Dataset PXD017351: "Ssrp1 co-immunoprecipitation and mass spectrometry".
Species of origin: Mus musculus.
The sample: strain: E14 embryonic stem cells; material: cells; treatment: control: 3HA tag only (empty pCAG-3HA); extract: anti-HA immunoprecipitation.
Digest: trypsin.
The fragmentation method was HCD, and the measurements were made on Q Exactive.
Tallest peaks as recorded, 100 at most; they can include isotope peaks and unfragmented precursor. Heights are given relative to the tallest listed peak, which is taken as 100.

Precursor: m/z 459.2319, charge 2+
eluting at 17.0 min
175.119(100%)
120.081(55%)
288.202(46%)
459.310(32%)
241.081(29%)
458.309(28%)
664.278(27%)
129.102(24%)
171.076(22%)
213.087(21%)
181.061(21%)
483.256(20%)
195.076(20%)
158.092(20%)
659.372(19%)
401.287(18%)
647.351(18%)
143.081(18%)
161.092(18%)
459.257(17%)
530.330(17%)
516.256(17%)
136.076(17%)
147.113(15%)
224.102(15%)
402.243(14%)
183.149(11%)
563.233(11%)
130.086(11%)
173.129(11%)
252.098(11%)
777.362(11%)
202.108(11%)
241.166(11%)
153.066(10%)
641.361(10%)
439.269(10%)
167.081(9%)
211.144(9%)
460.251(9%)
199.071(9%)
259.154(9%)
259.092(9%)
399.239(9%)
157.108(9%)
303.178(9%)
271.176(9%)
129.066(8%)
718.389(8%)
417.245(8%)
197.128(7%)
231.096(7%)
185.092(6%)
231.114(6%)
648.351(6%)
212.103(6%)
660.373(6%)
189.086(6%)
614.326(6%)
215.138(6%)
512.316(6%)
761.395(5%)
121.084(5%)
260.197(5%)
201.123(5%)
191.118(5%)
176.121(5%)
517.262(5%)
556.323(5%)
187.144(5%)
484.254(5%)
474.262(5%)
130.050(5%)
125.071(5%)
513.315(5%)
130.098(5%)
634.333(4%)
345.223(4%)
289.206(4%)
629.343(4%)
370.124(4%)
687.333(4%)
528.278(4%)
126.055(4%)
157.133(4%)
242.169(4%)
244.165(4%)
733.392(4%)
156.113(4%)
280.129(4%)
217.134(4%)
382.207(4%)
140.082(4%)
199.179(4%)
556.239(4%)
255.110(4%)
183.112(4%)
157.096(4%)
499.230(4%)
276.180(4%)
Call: EEEELLR
Match probability: 0.90
Alternatives: EELEEIR [0.05]
Theoretical neutral mass: 916.4502 Da
Error: -1.0 ppm
Intensity explained: 28%
Precursor neutral mass: 916.449 Da
Peak identities (first sequence):
y1: 175.12
y2: 288.20
b2-H2O: 241.08
y1-NH3: 158.09
y5: 659.37
y3: 401.29
y4: 530.33
y5-H2O: 641.36
b2: 259.09
y1-H2O: 157.11
y2-NH3: 271.18
a2: 231.10
y5 isotope: 660.37
y4-H2O: 512.32
y1 isotope: 176.12
y2 isotope: 289.21
b3-H2O: 370.12
Probably mixed in: RFPDLNR (2+, m/z 459.25): y3 402.24, b4 516.26, y5 614.33, b5 629.34, y6 761.40